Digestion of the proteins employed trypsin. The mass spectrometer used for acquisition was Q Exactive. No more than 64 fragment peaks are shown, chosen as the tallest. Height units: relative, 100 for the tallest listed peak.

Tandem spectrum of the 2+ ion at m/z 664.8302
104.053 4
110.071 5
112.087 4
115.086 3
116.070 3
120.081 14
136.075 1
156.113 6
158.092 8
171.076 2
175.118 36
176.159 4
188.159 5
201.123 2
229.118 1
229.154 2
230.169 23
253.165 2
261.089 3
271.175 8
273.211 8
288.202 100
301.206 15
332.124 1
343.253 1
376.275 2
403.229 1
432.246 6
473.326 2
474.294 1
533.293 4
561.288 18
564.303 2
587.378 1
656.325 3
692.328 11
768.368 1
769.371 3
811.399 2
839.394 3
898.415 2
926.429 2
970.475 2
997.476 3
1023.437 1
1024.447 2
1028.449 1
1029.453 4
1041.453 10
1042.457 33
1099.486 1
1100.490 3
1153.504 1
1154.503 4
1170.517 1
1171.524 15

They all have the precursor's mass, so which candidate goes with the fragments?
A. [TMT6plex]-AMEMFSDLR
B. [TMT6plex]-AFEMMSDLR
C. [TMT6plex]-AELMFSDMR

Best fit: A

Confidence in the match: 99%
Assigned peaks: 288.202 is y2 | 175.118 is y1 | 230.169 is tag ion | 561.288 is b3 | 301.206 is b1 | 120.081 is F immonium | 692.328 is b4 | 1041.453 is b7 | 158.092 is y1-NH3 | 273.211 is a1 | 271.175 is y2-NH3 | 432.246 is b2 | 112.087 is R-NH3 immonium | 104.053 is M immonium | 533.293 is a3 | 839.394 is b5 | 261.089 is int ME | 201.123 is int DL-CO | 811.399 is a5 | 926.429 is b6 | 768.368 is y6 | 1028.449 is y8 | 403.229 is y3 | 229.118 is int DL | 1023.437 is b7-H2O